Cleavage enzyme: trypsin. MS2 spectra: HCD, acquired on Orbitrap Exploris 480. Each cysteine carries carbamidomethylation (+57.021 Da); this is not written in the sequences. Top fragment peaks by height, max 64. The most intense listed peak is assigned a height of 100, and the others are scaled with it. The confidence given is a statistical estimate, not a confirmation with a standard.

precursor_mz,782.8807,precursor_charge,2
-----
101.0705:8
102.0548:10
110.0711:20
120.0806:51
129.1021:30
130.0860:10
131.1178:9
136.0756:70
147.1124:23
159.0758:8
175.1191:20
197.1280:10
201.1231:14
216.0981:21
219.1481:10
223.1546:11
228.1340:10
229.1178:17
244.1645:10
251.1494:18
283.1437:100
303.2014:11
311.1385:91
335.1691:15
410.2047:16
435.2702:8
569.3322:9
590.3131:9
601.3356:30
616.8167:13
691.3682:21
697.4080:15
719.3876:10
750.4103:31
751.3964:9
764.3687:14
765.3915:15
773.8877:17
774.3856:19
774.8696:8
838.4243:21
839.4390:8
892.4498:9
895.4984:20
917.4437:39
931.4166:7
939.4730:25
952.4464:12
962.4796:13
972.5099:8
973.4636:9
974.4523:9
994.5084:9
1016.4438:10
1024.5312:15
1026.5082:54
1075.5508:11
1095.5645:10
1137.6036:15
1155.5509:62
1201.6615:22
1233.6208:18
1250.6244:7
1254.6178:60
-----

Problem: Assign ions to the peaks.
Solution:
* 283.1437 = a2+
* 311.1385 = b2+
* 136.0756 = immonium Y
* 1155.5509 = y11+
* 1254.6178 = y12+
* 1026.5082 = y10+
* 120.0806 = immonium F
* 129.1021 = y1-H2O+
* 939.4730 = y9+
* 147.1124 = y1+
* 838.4243 = y8+
* 229.1178 = int VE
* 410.2047 = b3+
* 201.1231 = int VE-CO
* 303.2014 = y3+
* 130.0860 = y1-NH3+
* 102.0548 = immonium E
* 590.3131 = y6+

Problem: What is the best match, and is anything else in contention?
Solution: YFVESTFTTADGVK, probability 99%

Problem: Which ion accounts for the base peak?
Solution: m/z 283.1437 is identified as a2+, representing the first 2 residues (YF), charge 1+, minus CO.